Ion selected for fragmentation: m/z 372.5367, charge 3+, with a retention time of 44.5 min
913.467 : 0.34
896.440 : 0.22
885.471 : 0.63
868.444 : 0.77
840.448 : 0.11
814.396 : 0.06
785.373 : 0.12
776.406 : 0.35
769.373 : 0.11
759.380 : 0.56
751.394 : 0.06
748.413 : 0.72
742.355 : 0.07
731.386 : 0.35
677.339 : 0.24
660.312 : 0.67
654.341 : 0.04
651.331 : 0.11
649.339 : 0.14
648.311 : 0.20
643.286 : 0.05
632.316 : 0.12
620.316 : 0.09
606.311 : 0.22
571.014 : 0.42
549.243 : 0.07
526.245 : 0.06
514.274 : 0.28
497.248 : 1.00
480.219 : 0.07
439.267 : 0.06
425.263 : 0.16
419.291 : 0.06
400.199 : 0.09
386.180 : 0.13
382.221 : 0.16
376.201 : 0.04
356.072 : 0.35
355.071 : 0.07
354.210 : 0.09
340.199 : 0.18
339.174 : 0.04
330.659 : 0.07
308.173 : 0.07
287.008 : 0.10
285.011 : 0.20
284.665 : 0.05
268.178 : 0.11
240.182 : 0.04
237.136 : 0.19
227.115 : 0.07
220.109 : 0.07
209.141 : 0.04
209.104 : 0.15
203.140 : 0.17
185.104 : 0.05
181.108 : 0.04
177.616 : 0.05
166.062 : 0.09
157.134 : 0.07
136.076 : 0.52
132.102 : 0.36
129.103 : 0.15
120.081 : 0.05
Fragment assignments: 132.102: y_1 | 203.140: y_2 | 340.199: y_3 | 439.267: y_4 | 514.274: b_4 | 677.339: b_5 | 339.174: b_5++ | 776.406: b_6 | 913.467: b_7 | 268.178: b_2-NH3 | 382.221: b_3-NH3 | 497.248: b_4-NH3 | 660.312: b_5-NH3 | 330.659: b_5-NH3++ | 759.380: b_6-NH3 | 896.440: b_7-NH3 | 649.339: a_5 | 748.413: a_6 | 885.471: a_7 | 181.108: int HA-CO | 209.104: int HA | 209.141: int VH-CO | 237.136: int VH | 308.173: int VHA | 386.180: int RND | 400.199: int YVH | 549.243: int RNDY | 136.076: immonium Y
Proposed peptide: KRNDYVHAL, confident
Chemical formula: C49H78N16O14 | Theoretical neutral mass: 1114.5883 Da | Bonds covered: 5 of 8 | Species: Homo sapiens

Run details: Sample origin: Homo sapiens. Conditions of this sample: material: lung tumor tissue; clinical group: non-small cell lung carcinoma; extract: MHC class I immunoprecipitation (W6/32), eluted peptides. Which protease was used? None; the peptides were measured undigested. These spectra were measured on orbitrap.